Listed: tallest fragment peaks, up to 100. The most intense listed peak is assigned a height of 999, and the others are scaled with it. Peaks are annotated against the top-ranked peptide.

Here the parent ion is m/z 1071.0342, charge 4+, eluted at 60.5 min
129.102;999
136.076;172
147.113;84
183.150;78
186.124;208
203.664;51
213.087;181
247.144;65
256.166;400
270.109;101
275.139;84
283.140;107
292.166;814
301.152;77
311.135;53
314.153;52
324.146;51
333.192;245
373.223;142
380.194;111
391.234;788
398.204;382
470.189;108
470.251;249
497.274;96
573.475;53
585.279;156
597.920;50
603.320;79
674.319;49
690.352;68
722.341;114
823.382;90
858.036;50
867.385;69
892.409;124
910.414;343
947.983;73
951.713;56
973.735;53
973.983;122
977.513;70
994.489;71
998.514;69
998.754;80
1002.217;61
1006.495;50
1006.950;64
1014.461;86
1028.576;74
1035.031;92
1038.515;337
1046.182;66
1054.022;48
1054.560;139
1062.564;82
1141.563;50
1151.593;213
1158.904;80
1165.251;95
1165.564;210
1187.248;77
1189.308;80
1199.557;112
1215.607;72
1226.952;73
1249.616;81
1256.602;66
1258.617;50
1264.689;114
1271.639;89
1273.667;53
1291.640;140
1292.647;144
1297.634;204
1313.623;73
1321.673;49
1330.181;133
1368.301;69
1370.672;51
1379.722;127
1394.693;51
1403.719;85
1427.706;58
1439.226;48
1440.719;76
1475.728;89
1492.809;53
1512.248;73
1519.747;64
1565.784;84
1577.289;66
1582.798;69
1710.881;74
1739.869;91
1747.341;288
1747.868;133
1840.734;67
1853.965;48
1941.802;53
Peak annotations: 147.113: y1 | 333.192: y2 | 470.251: y3 | 585.279: y4 | 722.341: y5 | 823.382: y6 | 910.414: y7 | 1038.515: y8 | 1151.593: y9 | 1264.689: y10 | 1379.722: y11 | 690.352: y11++ | 1492.809: y12 | 1710.881: y14 | 977.513: y16++ | 1035.031: y17++ | 1512.248: y25++ | 292.166: b2 | 391.234: b3 | 603.320: b5 | 1475.728: b13 | 1394.693: b24++ | 129.102: y1-H2O | 892.409: y7-H2O | 275.139: b2-NH3 | 373.223: b3-H2O | 270.109: internal-PDG | 301.152: internal-DGK | 398.204: internal-PDGK | 470.189: internal-PENE | 136.076: imm. Y
Candidate: YKVPDGKPENEFAFNAEFKDKDFAIDIIKSTHDHWK as its M+1 isotope, probability 50%; YKVPDGKPENEFAFN[Deamidated]AEFKDKDFAIDIIKSTHDHWK, probability 40%
Protein: Inorganic pyrophosphatase (PPA1, Q15181)
Residues: 193-228
Taxon: Homo sapiens

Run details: This one is from Homo sapiens. The sample: clinical group: histologically normal; time: fetal; material: ovary; extract: basic reversed-phase peptide fractionation; method: basic reversed-phase fractionation, LTQ Orbitrap Elite; fraction: 13. Digestion protease: trypsin. Peptide fragmentation: HCD.